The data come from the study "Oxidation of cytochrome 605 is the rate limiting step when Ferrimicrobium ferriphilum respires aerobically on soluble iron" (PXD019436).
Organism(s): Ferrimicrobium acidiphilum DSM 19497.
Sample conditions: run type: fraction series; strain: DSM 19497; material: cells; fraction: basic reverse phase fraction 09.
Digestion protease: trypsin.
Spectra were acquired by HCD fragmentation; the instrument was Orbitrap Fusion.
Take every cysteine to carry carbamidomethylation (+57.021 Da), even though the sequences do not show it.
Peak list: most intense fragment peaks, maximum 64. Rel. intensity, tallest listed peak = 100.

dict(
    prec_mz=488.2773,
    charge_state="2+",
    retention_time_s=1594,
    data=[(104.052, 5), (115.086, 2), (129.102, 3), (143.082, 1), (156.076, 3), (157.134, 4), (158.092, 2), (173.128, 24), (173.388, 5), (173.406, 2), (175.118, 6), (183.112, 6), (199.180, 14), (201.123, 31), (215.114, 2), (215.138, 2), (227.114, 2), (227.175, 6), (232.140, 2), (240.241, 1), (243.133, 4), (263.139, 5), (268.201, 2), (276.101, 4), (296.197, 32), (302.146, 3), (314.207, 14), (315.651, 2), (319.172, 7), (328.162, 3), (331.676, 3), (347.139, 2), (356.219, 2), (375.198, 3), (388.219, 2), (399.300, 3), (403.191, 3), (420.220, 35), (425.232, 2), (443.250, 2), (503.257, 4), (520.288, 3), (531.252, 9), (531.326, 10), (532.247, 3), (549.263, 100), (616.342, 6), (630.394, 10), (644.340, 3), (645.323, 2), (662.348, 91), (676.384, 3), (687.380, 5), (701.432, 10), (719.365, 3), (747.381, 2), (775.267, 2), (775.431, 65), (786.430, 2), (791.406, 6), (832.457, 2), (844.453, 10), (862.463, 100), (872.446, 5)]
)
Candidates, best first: {"ISLLETSGR": 0.99}
Modifications: none; Molecular formula: C41H74N12O15; Monoisotopic mass: 974.5397 Da; Precursor mass error: +0.4 ppm; Explained intensity: 82%; Taxon: Ferrimicrobium acidiphilum; Order taken from the database: none
What each peak is:
- 175.118: y1
- 232.140: y2
- 319.172: y3
- 420.220: y4
- 549.263: y5
- 662.348: y6
- 331.676: y6++
- 775.431: y7
- 388.219: y7++
- 862.463: y8
- 201.123: b2
- 314.207: b3
- 158.092: y1-NH3
- 215.114: y2-NH3
- 302.146: y3-NH3
- 403.191: y4-NH3
- 531.252: y5-H2O
- 644.340: y6-H2O
- 645.323: y6-NH3
- 844.453: y8-H2O
- 183.112: b2-H2O
- 296.197: b3-H2O
- 173.128: a2
- 199.180: int(LL-CO)
- 215.138: int(LE-CO)
- 227.175: int(LL)
- 243.133: int(LE)
- 356.219: int(LLE)
- 443.250: int(SLLE)